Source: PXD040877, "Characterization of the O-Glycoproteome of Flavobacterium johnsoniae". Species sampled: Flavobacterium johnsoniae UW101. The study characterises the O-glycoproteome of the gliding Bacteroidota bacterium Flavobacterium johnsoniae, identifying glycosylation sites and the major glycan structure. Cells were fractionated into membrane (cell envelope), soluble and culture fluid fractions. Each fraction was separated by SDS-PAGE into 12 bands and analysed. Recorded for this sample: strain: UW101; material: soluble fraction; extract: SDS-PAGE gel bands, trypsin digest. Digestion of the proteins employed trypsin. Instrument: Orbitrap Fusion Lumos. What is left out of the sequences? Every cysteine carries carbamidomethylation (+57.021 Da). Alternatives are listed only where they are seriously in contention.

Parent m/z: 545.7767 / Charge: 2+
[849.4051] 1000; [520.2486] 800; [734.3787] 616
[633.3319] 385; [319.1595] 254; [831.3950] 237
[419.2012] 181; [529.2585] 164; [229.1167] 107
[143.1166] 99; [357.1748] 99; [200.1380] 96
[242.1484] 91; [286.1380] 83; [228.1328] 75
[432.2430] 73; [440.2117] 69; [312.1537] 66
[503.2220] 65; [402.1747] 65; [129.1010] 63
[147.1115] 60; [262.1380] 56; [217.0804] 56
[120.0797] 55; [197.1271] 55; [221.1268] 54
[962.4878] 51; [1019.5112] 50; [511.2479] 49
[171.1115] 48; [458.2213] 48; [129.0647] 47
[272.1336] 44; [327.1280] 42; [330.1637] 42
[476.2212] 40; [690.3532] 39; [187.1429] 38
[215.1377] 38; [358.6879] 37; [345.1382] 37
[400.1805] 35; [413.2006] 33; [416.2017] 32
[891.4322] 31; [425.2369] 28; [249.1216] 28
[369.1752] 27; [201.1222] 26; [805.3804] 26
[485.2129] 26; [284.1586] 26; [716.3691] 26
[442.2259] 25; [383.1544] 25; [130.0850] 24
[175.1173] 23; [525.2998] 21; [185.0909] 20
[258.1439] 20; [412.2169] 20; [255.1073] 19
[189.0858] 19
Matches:
#1 AGIDTITFD[Dehydrated]R (strong)
Precursor mass error: -6.1 ppm
Share of listed intensity explained: 77%
Backbone bonds with an ion: 9 of 9
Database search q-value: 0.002
Protein: Large ribosomal subunit protein uL18 (rplR, A5FN05)
Observed mass: 1089.539 Da
Order taken from the database: none
Identified fragments:
ion	m/z
F immonium	120.0797
b2	129.0647
GI-CO internal	143.1166
GI internal	171.1115
y1	175.1173
TI-CO internal	187.1429
DT-CO internal	189.0858
TI-H2O internal	197.1271
ID-CO internal	201.1222
TI internal	215.1377
DT internal	217.0804
TF-CO internal	221.1268
ID internal	229.1167
b3	242.1484
TF internal	249.1216
y2-NH3	255.1073
y2	272.1336
GID internal	286.1380
IDT-H2O internal	312.1537
IDT internal	330.1637
b4	357.1748
y6-H2O^2	358.6879
y3-NH3	402.1747
y7-H2O^2	416.2017
y3	419.2012
b5-H2O	440.2117
b5	458.2213
y4-NH3	503.2220
y4	520.2486
y5	633.3319
y6-H2O	716.3691
y6	734.3787
y7-H2O	831.3950
y7	849.4051
y8	962.4878
y9	1019.5112